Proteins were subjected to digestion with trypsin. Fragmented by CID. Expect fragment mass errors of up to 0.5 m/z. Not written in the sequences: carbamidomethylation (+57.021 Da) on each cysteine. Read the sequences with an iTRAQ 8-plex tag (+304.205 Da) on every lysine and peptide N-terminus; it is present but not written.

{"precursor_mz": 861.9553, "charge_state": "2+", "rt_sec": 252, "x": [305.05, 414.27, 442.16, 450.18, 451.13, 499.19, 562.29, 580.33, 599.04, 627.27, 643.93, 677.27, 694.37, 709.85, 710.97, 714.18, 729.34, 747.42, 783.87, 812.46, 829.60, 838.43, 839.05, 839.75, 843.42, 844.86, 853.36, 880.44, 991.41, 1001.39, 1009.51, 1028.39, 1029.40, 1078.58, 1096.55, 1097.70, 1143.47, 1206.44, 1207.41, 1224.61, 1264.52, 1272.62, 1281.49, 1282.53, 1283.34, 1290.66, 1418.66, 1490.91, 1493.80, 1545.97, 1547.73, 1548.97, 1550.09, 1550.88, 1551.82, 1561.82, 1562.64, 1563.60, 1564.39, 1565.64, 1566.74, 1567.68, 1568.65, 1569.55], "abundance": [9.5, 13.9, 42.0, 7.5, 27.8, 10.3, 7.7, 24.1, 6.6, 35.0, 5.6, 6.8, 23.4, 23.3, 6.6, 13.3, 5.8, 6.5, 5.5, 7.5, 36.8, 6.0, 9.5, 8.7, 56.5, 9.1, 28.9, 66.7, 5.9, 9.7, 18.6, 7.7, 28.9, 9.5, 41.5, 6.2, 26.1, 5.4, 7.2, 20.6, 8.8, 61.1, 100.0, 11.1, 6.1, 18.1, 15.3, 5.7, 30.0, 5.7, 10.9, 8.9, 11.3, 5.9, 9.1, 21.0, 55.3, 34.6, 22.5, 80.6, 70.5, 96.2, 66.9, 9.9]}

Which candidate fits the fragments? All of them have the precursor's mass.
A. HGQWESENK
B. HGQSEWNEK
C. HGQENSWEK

Answer: B, HGQSEWNEK. Looking at matched b and y ions, we get 10 for A, 16 for B and 11 for C.

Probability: 99%
Explained peaks: a1 = 414.27; b1 = 442.16; y1 = 451.13; b2 = 499.19; y2-H2O = 562.29; y2 = 580.33; b3 = 627.27; y3-NH3 = 677.27; y3 = 694.37; b5 = 843.42; y4 = 880.44; y5-H2O = 991.41; y5 = 1009.51; b6 = 1029.40; y6-H2O = 1078.58; y6 = 1096.55; y6 isotope = 1097.70; b7 = 1143.47; y7-H2O = 1206.44; y7-NH3 = 1207.41; y7 = 1224.61; y8-NH3 = 1264.52; b8 = 1272.62; y8 = 1281.49; y8 isotope = 1282.53